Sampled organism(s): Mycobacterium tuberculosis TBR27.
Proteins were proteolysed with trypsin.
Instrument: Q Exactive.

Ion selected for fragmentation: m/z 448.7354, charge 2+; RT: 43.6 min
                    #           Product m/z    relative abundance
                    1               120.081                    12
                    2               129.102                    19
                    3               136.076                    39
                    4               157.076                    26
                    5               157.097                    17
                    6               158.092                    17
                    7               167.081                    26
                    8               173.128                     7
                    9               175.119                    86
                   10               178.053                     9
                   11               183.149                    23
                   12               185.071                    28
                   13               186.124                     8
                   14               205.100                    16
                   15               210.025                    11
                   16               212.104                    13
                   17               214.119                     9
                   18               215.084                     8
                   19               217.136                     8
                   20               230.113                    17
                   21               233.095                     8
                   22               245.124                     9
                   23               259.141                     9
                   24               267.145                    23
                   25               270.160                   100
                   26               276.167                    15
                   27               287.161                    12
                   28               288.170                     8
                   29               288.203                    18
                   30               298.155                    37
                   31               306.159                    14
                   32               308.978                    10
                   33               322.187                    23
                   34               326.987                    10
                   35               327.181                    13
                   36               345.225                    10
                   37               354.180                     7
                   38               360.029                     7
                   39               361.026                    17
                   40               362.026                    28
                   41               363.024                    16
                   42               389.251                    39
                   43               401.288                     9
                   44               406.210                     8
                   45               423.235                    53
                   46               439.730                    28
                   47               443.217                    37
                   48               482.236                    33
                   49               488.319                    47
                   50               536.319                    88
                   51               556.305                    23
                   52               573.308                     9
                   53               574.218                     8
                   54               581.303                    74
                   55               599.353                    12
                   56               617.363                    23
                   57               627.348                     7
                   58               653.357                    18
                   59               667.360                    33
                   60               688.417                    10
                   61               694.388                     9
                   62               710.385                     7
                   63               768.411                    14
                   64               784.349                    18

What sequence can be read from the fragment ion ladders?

Precursor at m/z 448.7354 and 2+, hence neutral mass 895.456 Da.

Here is the y series, read from the C-terminus and starting from water plus a proton (19.018):
y1 175.119: +156.101 = R
y2 276.167: +101.048 = T
y3 423.235: +147.068 = F
y4 536.319: +113.084 = L/I
y5 667.360: +131.041 = M
y6 768.411: +101.051 = T
Delta (MH+ - last y): 128.05 = a gap that may be Q, or A + G (this step gives no order)

Partial sequence: <gap 128.05>TMLFTR. Read L as L or I.

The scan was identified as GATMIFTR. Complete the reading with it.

GA weighs 128.059, for the gap of 128.05.
Total: 895.459 Da calculated, 895.456 Da from the precursor.

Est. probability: 0.99
Explained peaks: 536.32 is y4, 175.12 is y1, 423.24 is y3, 667.36 is y5, 439.73 is precursor-H2O++, 158.09 is y1-NH3, 230.11 is b3, 276.17 is y2, 768.41 is y6, 212.10 is b3-H2O, 120.08 is imm F, 259.14 is y2-NH3, 406.21 is y3-NH3